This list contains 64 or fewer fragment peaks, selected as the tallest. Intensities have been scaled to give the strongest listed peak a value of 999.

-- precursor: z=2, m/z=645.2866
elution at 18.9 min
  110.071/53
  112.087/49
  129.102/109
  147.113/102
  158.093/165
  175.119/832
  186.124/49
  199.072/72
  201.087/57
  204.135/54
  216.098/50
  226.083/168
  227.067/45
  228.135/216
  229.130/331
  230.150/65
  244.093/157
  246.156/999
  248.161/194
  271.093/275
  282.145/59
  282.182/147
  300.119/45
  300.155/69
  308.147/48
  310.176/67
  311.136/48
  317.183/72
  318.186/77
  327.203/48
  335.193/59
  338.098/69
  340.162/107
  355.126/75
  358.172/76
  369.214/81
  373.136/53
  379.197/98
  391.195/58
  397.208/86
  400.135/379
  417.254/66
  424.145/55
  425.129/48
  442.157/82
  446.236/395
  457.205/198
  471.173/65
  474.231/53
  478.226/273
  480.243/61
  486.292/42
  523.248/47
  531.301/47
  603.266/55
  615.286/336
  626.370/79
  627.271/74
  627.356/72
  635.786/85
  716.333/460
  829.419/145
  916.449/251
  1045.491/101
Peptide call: ENESLTHSTDR selected as M+1, probability 0.90
Mods: none | Monoisotopic mass: 1287.5691 Da | Matched intensity: 39% | Bonds covered: 8 of 10 | Measured neutral mass: 1288.559 Da (M+1 peak) | Residues whose order the peaks leave open: E1-N2, T9-D10
Annotated peaks:
* 110.07 = imm. H
* 112.09 = imm. R-17
* 158.09 = y1-17
* 175.12 = y1
* 216.10 = a2
* 226.08 = b2-18
* 227.07 = b2-17
* 244.09 = b2
* 308.15 = y5(2+)
* 355.13 = b3-18
* 373.14 = b3
* 391.20 = y3
* 442.16 = b4-18
* 478.23 = y4
* 523.25 = y9(2+)
* 615.29 = y5
* 635.79 = parent-18(2+)
* 716.33 = y6
* 829.42 = y7
* 916.45 = y8
* 1045.49 = y9

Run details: The biological source of the sample is Homo sapiens. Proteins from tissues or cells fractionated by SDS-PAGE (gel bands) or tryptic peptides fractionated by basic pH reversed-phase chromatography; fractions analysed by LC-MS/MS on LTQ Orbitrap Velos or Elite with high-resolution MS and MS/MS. Sample details: clinical group: histologically normal; time: adult; material: rectum; extract: SDS-PAGE gel protein fractionation; method: gel fractionation, LTQ Orbitrap Elite; fraction: 06. Enzymatic digestion was performed using trypsin. Precursor fragmentation: HCD.